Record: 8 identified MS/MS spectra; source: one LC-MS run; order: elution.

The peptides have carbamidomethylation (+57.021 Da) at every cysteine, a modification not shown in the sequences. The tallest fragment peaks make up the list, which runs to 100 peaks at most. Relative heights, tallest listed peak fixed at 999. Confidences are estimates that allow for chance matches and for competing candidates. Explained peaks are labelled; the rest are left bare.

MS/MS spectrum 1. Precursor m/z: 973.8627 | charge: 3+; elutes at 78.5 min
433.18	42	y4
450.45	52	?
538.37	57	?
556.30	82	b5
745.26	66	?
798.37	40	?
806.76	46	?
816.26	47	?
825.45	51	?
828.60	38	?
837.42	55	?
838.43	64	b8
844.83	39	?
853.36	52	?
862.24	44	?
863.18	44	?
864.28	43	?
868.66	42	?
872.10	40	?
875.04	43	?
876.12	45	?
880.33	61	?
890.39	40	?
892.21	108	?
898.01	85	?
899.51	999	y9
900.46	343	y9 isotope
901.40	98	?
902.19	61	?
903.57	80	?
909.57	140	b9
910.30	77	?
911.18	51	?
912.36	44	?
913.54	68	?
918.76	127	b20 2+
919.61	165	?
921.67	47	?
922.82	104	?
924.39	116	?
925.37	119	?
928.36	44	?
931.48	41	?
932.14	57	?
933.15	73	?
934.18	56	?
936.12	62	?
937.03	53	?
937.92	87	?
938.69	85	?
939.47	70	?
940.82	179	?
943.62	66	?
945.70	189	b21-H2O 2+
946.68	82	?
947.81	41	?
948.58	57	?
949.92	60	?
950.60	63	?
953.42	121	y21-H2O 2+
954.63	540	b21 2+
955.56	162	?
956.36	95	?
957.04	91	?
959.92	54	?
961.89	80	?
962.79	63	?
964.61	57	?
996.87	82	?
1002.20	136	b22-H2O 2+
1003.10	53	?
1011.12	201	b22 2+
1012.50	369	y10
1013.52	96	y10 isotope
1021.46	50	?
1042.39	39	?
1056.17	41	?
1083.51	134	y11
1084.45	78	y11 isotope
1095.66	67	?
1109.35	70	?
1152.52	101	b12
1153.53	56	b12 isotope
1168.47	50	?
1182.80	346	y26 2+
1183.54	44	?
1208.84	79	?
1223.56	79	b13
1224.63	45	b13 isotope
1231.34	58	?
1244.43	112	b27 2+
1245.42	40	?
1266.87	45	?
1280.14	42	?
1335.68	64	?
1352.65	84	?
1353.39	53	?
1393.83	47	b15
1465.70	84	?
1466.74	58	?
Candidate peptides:
1) LLESLPQGASGVAGLAGSDLALPAQVASAQK 0.90
Share of listed intensity explained: 47%

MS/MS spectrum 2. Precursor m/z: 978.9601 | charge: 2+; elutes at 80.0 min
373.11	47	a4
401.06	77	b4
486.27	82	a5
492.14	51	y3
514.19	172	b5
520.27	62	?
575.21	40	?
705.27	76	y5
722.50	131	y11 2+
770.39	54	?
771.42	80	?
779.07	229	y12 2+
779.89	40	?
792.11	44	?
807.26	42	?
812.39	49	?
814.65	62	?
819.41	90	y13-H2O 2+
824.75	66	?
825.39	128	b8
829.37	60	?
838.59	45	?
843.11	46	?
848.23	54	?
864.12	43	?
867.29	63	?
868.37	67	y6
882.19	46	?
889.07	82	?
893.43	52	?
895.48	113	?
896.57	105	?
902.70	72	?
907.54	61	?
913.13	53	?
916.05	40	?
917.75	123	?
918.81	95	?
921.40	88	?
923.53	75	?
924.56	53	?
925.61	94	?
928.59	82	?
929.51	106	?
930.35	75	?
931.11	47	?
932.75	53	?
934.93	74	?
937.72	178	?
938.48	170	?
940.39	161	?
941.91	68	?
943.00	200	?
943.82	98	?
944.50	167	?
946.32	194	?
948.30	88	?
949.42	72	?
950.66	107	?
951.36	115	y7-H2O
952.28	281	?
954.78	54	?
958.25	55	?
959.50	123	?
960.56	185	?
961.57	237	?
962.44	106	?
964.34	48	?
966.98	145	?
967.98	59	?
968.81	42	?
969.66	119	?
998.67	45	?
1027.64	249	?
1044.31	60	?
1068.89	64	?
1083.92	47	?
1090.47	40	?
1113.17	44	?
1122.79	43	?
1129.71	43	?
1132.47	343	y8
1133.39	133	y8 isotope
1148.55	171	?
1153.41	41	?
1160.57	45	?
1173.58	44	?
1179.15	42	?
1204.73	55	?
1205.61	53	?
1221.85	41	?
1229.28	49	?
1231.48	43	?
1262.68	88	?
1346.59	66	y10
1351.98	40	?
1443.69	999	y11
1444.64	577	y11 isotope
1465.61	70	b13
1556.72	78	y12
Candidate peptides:
1) ADDVLPDVYTYNVWMR 0.99
Share of listed intensity explained: 34%

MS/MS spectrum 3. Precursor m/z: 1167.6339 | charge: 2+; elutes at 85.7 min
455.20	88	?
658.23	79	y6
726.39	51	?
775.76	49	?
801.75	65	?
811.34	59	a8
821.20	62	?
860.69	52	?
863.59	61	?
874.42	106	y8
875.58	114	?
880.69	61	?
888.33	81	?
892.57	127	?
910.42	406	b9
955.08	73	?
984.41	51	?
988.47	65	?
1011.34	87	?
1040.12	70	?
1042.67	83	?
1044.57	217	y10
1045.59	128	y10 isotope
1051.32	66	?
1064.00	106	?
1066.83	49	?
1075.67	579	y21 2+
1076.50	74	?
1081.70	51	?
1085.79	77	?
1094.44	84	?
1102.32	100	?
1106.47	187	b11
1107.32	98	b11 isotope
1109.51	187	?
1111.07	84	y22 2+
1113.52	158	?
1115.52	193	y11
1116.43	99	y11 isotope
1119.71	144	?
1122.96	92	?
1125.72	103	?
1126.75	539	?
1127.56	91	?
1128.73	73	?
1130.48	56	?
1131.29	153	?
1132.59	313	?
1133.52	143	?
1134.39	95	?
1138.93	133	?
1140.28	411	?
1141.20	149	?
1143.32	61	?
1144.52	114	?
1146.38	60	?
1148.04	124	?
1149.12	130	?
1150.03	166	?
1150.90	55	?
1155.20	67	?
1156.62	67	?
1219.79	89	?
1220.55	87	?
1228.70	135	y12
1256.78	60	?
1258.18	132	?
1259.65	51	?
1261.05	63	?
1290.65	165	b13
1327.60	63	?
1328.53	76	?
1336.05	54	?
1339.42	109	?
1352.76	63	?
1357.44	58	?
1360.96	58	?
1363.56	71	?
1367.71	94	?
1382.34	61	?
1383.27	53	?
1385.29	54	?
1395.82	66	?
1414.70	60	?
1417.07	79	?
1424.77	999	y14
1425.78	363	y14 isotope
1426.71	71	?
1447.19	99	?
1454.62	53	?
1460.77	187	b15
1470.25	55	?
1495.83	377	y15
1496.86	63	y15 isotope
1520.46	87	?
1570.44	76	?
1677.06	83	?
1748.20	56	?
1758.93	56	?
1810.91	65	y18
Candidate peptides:
1) LAPELDEAAPVLAGLSEPIMVAK 0.99
Share of listed intensity explained: 37%

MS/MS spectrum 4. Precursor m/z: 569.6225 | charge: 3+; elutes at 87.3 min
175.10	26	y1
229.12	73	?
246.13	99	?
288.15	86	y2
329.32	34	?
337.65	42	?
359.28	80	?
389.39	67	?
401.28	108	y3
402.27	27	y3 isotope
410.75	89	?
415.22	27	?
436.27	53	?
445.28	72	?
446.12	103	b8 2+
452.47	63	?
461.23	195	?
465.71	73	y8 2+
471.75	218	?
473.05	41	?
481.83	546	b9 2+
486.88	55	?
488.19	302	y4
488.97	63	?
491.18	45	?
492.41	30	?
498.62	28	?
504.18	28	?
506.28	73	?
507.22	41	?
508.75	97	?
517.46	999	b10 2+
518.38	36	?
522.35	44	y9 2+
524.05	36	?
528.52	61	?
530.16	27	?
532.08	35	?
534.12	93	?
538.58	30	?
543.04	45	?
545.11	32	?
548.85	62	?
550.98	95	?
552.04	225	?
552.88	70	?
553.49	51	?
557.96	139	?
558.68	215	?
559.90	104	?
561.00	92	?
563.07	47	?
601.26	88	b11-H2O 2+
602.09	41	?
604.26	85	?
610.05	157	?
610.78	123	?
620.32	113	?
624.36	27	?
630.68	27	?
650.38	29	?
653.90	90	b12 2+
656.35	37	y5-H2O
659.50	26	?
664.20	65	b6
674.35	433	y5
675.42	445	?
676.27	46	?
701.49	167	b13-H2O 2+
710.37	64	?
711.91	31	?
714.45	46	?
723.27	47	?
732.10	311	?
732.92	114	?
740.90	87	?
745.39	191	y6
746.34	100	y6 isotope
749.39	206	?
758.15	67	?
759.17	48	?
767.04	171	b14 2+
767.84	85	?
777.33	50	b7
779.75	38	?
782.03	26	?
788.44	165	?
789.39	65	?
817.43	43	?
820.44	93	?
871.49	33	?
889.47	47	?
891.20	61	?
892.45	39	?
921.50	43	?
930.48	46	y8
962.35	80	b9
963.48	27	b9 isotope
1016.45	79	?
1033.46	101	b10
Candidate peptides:
1) TCSSDLLNAAWSILR 0.99
Share of listed intensity explained: 40%

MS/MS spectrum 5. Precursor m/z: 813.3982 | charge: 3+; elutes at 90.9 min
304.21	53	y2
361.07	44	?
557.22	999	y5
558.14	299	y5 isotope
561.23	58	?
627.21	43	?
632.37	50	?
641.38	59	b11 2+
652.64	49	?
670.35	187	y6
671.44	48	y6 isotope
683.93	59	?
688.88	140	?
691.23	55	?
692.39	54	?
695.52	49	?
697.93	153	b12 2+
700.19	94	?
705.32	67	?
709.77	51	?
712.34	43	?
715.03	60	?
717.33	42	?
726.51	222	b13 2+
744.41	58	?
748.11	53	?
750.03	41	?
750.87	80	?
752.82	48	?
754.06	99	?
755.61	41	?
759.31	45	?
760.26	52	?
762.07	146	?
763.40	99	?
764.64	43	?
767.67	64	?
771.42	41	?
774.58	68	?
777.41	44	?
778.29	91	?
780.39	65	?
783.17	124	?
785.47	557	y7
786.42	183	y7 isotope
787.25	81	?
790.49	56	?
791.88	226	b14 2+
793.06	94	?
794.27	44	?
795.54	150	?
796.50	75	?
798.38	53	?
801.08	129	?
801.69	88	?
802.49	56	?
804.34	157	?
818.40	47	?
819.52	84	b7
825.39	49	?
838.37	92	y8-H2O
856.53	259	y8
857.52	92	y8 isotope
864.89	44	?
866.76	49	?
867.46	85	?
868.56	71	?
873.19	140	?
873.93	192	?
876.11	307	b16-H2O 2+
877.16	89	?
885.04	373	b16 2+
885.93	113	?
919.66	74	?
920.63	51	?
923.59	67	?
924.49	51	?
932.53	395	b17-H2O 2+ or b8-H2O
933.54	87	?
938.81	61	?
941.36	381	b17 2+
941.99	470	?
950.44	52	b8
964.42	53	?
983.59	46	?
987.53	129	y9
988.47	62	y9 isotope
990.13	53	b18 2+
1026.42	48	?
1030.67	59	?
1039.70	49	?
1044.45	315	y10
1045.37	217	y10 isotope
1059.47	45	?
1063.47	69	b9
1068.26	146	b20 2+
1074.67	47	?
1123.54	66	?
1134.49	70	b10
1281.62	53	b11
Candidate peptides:
1) VDKETMDMLAFLGMADLPGVER 0.99
Share of listed intensity explained: 53%

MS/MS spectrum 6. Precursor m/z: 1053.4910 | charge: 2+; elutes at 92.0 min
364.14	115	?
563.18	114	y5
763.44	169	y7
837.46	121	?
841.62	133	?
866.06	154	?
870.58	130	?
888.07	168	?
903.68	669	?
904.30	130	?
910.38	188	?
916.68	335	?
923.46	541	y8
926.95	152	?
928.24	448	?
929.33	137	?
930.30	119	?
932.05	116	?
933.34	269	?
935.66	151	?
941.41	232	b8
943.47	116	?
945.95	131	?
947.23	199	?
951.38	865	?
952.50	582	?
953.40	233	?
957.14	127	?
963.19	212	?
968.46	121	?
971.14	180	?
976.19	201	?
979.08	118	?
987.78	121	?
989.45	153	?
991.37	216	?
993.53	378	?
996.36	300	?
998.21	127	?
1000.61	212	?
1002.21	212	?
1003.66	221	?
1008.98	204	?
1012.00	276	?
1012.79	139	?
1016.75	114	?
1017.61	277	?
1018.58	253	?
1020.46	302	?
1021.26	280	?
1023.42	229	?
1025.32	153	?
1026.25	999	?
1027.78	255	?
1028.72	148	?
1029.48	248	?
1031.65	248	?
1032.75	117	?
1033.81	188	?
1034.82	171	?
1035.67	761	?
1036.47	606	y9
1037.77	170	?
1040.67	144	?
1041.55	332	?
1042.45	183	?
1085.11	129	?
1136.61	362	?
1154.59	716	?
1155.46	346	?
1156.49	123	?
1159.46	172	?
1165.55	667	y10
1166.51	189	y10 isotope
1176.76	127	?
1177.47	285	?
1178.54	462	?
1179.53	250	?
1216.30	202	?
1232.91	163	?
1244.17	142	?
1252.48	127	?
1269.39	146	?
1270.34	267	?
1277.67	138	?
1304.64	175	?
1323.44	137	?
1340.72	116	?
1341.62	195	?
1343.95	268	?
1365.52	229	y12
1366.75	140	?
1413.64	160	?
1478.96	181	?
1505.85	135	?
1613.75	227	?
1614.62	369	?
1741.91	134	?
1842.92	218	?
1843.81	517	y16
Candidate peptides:
1) FDYSDITVELCTVDGLMK 0.90
Share of listed intensity explained: 13%

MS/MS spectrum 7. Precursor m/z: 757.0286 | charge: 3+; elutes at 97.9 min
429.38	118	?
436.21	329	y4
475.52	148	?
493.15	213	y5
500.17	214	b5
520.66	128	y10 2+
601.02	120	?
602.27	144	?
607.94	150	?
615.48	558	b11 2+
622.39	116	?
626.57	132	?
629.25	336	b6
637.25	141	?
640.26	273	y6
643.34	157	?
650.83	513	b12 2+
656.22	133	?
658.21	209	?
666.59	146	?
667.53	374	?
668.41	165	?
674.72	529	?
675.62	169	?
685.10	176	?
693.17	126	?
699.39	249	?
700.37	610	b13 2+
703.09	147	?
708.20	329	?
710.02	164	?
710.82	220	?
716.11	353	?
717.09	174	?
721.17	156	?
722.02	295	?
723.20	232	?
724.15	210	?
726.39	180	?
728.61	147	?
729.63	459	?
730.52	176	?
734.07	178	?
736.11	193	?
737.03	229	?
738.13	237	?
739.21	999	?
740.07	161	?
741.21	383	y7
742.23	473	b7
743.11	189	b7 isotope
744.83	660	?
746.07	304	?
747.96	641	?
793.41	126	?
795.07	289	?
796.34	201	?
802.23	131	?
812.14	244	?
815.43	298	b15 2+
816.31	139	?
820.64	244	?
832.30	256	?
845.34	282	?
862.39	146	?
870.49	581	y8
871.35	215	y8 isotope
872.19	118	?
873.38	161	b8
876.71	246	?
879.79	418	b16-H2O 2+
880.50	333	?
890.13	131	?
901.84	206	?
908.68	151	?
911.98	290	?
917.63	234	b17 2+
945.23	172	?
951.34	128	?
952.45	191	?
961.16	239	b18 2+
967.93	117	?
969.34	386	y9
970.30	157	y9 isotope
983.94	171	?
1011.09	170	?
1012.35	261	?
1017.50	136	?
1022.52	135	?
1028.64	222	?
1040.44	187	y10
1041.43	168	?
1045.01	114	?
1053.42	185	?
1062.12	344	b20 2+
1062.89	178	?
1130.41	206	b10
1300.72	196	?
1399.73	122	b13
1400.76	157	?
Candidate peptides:
1) IDEAAEIMQEVAVETFGSMAK 0.99
Share of listed intensity explained: 32%

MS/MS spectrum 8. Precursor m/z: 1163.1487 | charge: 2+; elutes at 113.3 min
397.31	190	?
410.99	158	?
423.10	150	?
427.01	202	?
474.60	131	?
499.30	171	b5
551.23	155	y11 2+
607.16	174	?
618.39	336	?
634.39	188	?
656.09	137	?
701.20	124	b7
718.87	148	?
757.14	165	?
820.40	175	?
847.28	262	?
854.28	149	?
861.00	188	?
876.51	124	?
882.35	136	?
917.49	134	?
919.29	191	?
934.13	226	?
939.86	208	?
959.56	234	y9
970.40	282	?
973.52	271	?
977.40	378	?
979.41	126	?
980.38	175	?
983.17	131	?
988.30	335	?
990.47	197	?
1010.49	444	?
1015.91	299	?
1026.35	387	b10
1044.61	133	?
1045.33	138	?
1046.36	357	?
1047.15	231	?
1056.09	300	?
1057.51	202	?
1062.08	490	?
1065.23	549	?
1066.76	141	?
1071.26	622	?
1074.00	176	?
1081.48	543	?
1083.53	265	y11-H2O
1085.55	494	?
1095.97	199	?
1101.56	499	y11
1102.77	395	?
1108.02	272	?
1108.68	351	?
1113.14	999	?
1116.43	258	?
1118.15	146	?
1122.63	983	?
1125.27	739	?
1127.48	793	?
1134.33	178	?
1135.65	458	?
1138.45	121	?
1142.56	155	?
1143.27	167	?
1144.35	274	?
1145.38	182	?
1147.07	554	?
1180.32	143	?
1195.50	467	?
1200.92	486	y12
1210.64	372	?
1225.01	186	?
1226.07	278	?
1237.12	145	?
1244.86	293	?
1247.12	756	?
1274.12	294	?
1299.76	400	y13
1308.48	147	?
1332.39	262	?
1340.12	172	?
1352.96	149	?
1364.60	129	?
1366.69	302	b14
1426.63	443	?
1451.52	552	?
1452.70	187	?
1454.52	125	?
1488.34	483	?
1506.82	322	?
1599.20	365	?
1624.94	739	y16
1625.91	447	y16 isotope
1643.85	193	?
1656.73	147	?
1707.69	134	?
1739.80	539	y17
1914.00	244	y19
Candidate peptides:
1) NLLASSDPEVVVAALETLASVVK 0.90
Share of listed intensity explained: 17%

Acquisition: Only two runs are present: one labelled as a control and one labelled 'PDSSalt', probably a salt treatment or a different sample type. The protease here was trypsin. Note that fragmentation was by CID. Low-resolution MS/MS; allow 0.5 m/z on fragment masses.